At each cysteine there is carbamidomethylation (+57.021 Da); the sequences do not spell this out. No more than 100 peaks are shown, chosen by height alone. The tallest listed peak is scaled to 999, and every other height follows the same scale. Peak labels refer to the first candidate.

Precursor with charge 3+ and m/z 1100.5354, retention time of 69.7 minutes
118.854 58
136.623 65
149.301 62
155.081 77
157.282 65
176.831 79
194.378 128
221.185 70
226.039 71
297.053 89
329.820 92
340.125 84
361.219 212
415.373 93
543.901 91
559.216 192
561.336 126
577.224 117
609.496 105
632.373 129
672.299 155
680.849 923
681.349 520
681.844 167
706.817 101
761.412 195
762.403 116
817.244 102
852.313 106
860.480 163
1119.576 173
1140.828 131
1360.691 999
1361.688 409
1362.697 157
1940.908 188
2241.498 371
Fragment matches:
155.081: internal PG
361.219: y_3
559.216: b_5-H2O
561.336: y_5
577.224: b_5
632.373: y_6
672.299: b_6-H2O
680.849: y_13 2+
681.349: y_13 2+ isotope
681.844: y_13 2+ 2nd isotope
761.412: y_7
860.480: y_8
1119.576: y_10
1360.691: y_13
1361.688: y_13 isotope
1362.697: y_13 2nd isotope
Interpretation: (pyro)-QNSYTIGLGLHSLEADQEPGSQMVEASLSVR
Match probability: 90%
Formula: C140H223N39O51S
Bond coverage: 8 of 30
Observed mass: 3298.584 Da
Residues whose order the peaks leave open: Q1-T5, I6-E18, P19-S21, Q22-M23, S27-L28, S29-R31

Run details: The sample derives from Homo sapiens. Dissociation method: HCD.